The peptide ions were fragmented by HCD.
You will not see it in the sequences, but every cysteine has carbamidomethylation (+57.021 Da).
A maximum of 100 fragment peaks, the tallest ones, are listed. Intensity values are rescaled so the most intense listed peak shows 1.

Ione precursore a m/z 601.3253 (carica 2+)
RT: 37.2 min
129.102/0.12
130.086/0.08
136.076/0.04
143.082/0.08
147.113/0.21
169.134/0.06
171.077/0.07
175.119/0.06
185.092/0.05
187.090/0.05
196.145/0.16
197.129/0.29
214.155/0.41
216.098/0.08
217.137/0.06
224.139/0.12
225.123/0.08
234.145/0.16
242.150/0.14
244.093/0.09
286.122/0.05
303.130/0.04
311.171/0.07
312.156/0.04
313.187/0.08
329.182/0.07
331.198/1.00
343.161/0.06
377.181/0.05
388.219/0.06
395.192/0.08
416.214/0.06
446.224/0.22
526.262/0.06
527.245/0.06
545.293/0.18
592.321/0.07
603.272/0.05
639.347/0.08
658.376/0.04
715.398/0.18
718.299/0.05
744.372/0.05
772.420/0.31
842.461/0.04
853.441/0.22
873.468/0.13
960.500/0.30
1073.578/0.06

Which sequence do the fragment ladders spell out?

The neutral mass is 1200.636 Da for the 2+ precursor at m/z 601.3253.

y series read C-terminus first; origin at water plus a proton (19.018):
y1 147.113: +128.095 = K
y2 234.145: +87.032 = S
y3 331.198: +97.053 = P
y4 446.224: +115.026 = D
y5 545.293: +99.069 = V
y6 658.376: +113.083 = L/I
y7 715.398: +57.022 = G
y8 772.420: +57.022 = G
y9 873.468: +101.048 = T
y10 960.500: +87.032 = S
y11 1073.578: +113.078 = L/I
What is left from the last y ion to MH+: 128.07 = Q

b ladder, read from the N-terminal end, beginning with a proton (1.007):
b2 242.150: +241.143 = a gap, perhaps L/I + Q
b3 329.182: +87.032 = S

Assigned peptide QLSTGGIVDPSK, theoretical mass 1200.635 Da. Telling L from I takes more than these masses.

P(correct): 99%
Fragment assignments: 147.113 is y1, 234.145 is y2, 331.198 is y3, 446.224 is y4, 545.293 is y5, 658.376 is y6, 715.398 is y7, 772.420 is y8, 873.468 is y9, 960.500 is y10, 1073.578 is y11, 242.150 is b2, 329.182 is b3, 129.102 is y1-H2O, 130.086 is y1-NH3, 313.187 is y3-H2O, 224.139 is b2-H2O, 225.123 is b2-NH3, 311.171 is b3-H2O, 312.156 is b3-NH3, 526.262 is b6-H2O, 527.245 is b6-NH3, 639.347 is b7-H2O, 853.441 is b9-H2O, 214.155 is a2, 592.321 is precursor-H2O++, 185.092 is int PS, 216.098 is int TGG, 303.130 is int STGG